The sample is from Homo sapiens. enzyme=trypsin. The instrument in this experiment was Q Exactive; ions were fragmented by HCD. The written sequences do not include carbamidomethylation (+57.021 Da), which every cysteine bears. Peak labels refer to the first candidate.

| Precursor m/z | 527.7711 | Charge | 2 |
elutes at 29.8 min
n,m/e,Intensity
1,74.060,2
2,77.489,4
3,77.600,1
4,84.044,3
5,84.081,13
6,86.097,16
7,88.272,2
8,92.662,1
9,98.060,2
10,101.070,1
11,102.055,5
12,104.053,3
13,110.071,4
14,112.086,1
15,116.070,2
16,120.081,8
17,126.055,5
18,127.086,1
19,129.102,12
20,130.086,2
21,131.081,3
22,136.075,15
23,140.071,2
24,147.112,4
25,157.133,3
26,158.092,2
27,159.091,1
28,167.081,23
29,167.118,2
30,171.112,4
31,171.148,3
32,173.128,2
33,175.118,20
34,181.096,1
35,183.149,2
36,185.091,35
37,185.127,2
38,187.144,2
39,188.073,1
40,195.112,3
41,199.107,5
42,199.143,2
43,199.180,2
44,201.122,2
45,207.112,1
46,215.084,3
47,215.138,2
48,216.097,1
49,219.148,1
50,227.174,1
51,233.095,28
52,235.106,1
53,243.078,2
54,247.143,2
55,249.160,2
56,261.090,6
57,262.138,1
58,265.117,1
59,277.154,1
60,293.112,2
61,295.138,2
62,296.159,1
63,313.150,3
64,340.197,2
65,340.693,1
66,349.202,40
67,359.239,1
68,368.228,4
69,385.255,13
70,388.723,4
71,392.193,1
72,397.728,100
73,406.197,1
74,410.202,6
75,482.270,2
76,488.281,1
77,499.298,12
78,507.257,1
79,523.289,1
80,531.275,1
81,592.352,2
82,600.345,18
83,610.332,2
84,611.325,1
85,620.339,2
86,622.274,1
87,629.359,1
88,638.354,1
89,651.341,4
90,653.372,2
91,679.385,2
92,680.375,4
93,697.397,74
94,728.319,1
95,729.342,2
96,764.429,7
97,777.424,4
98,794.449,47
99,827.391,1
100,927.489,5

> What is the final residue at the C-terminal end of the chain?
Arginine (R).

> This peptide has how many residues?
Peptide length = 9 residues.

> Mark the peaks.
175.118 y1 +R, 385.255 y3 +PI, 499.298 y4 +N, 600.345 y5 +T, 697.397 y6 +P, 349.202 y6++, 794.449 y7 +P, 397.728 y7++, 261.090 b2 +EM, 158.092 y1-NH3, 368.228 y3-NH3, 482.270 y4-NH3, 679.385 y6-H2O, 680.375 y6-NH3, 340.197 y6-H2O++, 340.693 y6-NH3++, 777.424 y7-NH3, 388.723 y7-H2O++, 243.078 b2-H2O, 102.055 a1, 233.095 a2, 167.118 internal-PP-CO, 171.112 internal-PT-CO, 181.096 internal-PT-H2O, 195.112 internal-PP, 199.107 internal-PT, 216.097 internal-TN, 295.138 internal-PTN-H2O, 296.159 internal-PPT, 313.150 internal-PTN, 410.202 internal-PPTN, 507.257 internal-PPTNP, 523.289 internal-PTNPI, 620.339 internal-PPTNPI, 74.060 imm. T, 84.044 imm. E-H2O, 86.097 imm. L/I, 104.053 imm. M, 112.086 imm. R-NH3

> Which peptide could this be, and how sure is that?
1. EMPPTNPIR (prob. 99%)

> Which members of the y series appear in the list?
y1, y3, y4, y5, y6 and y7.

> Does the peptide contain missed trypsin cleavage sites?
None were missed.

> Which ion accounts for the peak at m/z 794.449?
Peak m/z 794.449 -> y7: the last 7 residues (PPTNPIR), charge 1+.

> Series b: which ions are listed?
b2.